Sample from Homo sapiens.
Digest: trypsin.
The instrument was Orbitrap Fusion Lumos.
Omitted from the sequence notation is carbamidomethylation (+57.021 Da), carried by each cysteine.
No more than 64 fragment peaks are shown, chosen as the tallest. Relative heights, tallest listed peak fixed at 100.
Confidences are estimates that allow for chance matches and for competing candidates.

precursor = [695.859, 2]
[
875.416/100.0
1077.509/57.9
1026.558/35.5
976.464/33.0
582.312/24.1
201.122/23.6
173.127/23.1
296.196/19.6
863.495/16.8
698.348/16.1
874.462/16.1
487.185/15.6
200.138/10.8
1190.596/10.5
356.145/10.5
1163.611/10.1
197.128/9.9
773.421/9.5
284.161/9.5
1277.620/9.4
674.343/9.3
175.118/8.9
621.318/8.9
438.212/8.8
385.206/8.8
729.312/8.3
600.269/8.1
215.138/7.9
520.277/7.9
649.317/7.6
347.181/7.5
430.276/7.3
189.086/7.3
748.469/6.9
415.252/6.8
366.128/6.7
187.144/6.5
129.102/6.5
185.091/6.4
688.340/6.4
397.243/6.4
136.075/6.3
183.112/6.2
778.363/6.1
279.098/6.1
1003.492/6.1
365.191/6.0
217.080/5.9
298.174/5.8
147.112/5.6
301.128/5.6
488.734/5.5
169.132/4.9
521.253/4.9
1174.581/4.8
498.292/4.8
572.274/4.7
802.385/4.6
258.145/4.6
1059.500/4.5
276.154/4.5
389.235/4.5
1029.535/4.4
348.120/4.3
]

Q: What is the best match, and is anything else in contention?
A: {"LSITTPEEMIEK": "99%"}

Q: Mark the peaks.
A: {"147.112": "y1 +K", "276.154": "y2 +E", "389.235": "y3 +I", "520.277": "y4 +M", "649.317": "y5 +E", "778.363": "y6 +E", "875.416": "y7 +P", "438.212": "y7++", "976.464": "y8 +T", "488.734": "y8++", "1077.509": "y9 +T", "1190.596": "y10 +I", "1277.620": "y11 +S", "201.122": "b2 +LS", "415.252": "b4 +IT", "129.102": "y1-H2O", "258.145": "y2-H2O", "1059.500": "y9-H2O", "183.112": "b2-H2O", "296.196": "b3-H2O", "397.243": "b4-H2O", "498.292": "b5-H2O", "173.127": "a2", "187.144": "int IT-CO", "197.128": "int IT-H2O", "215.138": "int IT", "356.145": "int PEE", "487.185": "int PEEM", "600.269": "int PEEMI", "729.312": "int PEEMIE"}

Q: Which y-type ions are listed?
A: y1, y2, y3, y4, y5, y6, y7, y8, y9, y10 and y11.

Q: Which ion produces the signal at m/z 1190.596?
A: Ion: y10. m/z: 1190.596. Corresponds to the last 10 residues (ITTPEEMIEK), charge 1+.

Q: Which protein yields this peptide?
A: Coxsackievirus and adenovirus receptor (CXADR, P78310), residues 20 to 31.

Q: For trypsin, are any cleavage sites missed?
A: Missed cleavages: none.